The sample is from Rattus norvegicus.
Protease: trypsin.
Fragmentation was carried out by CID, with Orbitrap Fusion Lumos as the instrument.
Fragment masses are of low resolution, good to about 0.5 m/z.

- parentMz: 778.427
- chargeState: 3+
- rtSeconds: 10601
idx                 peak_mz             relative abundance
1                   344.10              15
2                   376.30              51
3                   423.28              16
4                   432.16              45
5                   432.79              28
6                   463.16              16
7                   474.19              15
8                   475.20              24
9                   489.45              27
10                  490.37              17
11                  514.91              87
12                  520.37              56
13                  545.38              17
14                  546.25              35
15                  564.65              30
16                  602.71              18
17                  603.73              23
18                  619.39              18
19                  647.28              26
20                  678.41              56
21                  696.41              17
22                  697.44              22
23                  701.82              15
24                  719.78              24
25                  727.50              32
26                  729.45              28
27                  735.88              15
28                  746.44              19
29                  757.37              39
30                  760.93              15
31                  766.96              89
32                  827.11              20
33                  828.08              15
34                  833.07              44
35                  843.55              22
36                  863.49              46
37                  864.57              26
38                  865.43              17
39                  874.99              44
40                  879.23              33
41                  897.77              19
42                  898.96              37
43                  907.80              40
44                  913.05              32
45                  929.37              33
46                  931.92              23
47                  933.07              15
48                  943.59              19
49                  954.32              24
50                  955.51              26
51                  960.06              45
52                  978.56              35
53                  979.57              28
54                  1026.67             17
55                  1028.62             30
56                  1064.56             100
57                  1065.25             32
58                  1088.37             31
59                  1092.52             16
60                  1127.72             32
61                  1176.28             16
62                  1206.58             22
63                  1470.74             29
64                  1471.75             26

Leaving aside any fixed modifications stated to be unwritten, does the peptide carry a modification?
Yes, specifically a TMT 6/10/11-plex tag on the N-terminus, oxidation on M14 and a TMT 6/10/11-plex tag on K18.

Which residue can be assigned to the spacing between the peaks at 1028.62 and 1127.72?
gap=99.10; residue=valine (V); residue mass=99.07

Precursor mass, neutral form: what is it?
It comes to 2332.259 Da, via (m/z − 1.00728) × 3.

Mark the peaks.
678.41  b11²⁺
520.37  y3
376.30  y1
863.49  y6
907.80  b15²⁺
978.56  y7
1127.72  b9
1028.62  b8
564.65  b9²⁺
1470.74  b12
729.45  b5
1471.75  b12 13C
864.57  y6 13C
603.73  y9²⁺
1206.58  y9
843.55  y14-H2O²⁺
619.39  y4
1092.52  y8
735.88  b12²⁺

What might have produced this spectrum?
(tmt)-LVTSVAEVVNNDPM(ox)VGSK(tmt)
Probability correct: 0.99

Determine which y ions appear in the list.
y1, y3, y4, y6, y7, y8 and y9.

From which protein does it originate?
Glycogen phosphorylase, liver form (Pygl, P09811), residues 623 to 640.

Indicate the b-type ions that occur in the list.
b5, b8, b9, b11, b12 and b15.